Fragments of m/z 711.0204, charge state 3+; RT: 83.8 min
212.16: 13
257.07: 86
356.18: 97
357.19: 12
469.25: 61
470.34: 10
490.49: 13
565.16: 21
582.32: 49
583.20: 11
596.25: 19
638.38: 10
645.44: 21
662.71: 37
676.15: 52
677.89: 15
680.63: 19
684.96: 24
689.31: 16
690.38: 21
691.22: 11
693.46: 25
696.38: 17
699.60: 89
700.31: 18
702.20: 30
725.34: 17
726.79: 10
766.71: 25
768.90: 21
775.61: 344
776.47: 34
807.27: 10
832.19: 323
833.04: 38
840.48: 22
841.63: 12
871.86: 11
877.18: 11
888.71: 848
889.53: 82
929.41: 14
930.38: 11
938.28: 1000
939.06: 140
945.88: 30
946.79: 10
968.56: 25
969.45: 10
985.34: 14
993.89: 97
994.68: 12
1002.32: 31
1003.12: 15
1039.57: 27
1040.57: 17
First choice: (cam)-AQVILPYHLAQDEYEER [leaning, 80%]
Measured neutral mass: 2130.039 Da
Peak annotations: 1039.57 [y8+]; 645.44 [y10++]; 775.61 [y12++]; 832.19 [y13++]; 888.71 [y14++]; 938.28 [y15++]; 257.07 [b2+]; 356.18 [b3+]; 469.25 [b4+]; 768.90 [b13++]; 357.19 [b3+ iso1]; 470.34 [b4+ iso1]; 1040.57 [y8+ iso1]

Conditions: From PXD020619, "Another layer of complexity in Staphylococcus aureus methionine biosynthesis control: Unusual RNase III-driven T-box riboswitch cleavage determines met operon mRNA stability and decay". The origin of the sample is Staphylococcus aureus subsp. aureus str. Newman. The sample: strain: Newman; material: cells; medium: chemically defined medium without methionine; treatment: methionine addition after methionine deprivation; dose: 10 mM methionine; time: 240 min after methionine addition; method: Orbitrap Elite, label-free. Protease: trypsin. The experiment used CID for fragmentation. Fragment masses are of low resolution, good to about 0.5 m/z.